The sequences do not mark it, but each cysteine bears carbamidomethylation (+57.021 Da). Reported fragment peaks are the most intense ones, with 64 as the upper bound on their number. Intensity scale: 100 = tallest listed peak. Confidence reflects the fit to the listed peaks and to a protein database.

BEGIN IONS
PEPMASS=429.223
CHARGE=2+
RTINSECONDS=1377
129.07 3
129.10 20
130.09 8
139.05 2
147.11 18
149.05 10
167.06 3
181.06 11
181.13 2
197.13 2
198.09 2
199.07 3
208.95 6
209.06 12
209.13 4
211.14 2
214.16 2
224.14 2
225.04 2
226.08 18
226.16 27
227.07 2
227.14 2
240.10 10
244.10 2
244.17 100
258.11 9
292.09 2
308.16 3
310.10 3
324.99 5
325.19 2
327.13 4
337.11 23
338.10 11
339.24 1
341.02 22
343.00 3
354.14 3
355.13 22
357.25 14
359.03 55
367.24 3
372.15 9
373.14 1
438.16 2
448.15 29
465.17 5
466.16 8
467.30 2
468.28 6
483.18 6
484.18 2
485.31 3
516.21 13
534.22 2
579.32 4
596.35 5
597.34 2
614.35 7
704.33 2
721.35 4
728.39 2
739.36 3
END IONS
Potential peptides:
- ENEQIPK [99%]
Modifications: none
Formula: C36H60N10O14
Backbone bonds with an ion: 6 of 6
Protein's organism: Homo sapiens
Neutral mass: 856.431 Da
Assigned peaks:
mz,ion
129.10,y1-18
130.09,y1-17
147.11,y1
226.08,b2-18
226.16,y2-18
227.07,b2-17
227.14,y2-17
244.10,b2
244.17,y2
339.24,y3-18
354.14,int NEQ-18
355.13,b3-18
357.25,y3
372.15,int NEQ
467.30,y4-18
468.28,y4-17
483.18,b4-18
485.31,y4
596.35,y5-18
614.35,y5
728.39,y6

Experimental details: The origin of the sample is Homo sapiens. Protease used: trypsin. Fragmentation by HCD.